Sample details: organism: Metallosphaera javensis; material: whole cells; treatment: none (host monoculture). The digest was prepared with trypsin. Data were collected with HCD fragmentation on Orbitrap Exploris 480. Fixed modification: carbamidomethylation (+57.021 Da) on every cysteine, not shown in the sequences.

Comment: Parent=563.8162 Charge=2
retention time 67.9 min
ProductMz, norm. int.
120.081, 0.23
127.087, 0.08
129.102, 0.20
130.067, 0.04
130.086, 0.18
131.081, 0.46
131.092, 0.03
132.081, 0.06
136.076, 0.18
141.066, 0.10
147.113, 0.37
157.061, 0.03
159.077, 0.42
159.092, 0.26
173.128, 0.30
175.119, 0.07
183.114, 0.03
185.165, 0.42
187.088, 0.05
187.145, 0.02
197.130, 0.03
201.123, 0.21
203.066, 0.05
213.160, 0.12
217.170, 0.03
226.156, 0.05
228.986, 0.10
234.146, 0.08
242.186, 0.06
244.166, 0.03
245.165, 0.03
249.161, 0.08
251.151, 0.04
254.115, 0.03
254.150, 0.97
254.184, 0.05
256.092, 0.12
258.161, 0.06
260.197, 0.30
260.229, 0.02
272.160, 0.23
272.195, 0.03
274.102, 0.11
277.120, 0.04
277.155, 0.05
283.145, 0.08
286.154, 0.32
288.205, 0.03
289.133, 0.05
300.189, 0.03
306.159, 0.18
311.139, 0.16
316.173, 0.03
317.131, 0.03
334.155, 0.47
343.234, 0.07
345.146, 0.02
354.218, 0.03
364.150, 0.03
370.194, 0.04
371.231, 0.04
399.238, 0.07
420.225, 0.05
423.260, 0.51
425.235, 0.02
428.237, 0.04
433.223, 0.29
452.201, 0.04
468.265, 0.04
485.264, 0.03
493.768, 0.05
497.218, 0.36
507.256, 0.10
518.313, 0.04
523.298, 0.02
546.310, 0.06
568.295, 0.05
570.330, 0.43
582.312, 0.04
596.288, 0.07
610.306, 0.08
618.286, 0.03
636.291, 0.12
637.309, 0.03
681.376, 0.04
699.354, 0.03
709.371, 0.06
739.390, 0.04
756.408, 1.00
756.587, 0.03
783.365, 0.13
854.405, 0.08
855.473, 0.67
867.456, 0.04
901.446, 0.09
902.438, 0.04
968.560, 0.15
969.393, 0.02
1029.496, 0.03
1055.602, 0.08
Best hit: ASLVWFYLK (prob. 99%)
Modifications: none; Molecular formula: C58H83N11O12; Theoretical neutral mass: 1125.6223 Da; Mass error: -3.9 ppm; Backbone bonds with an ion: 8 of 8; Order taken from the database: none
Labelled peaks: 120.081 -> imm(F); 129.102 -> y(1)-H2O; 130.086 -> y(1)-NH3; 131.081 -> a(2); 136.076 -> imm(Y); 141.066 -> b(2)-H2O; 147.113 -> y(1); 159.077 -> b(2); 159.092 -> imm(W); 173.128 -> internal-SL-CO; 183.114 -> internal-SL-H2O; 185.165 -> internal-LV-CO; 201.123 -> internal-SL; 213.160 -> internal-LV; 242.186 -> y(2)-H2O; 244.166 -> a(3); 254.150 -> b(3)-H2O; 258.161 -> internal-VW-CO; 260.197 -> y(2); 272.160 -> b(3); 277.155 -> y(4)-NH3(2+); 283.145 -> internal-FY-CO; 286.154 -> internal-VW; 300.189 -> internal-SLV; 306.159 -> internal-WF-CO; 311.139 -> internal-FY; 334.155 -> internal-WF; 343.234 -> a(4); 370.194 -> y(5)-NH3(2+); 371.231 -> b(4); 399.238 -> internal-LVW; 423.260 -> y(3); 428.237 -> y(6)(2+); 433.223 -> internal-VWF; 497.218 -> internal-WFY; 546.310 -> internal-LVWF; 570.330 -> y(4); 596.288 -> internal-VWFY; 610.306 -> internal-WFYL; 739.390 -> y(5)-NH3; 756.408 -> y(5); 855.473 -> y(6); 968.560 -> y(7); 1055.602 -> y(8)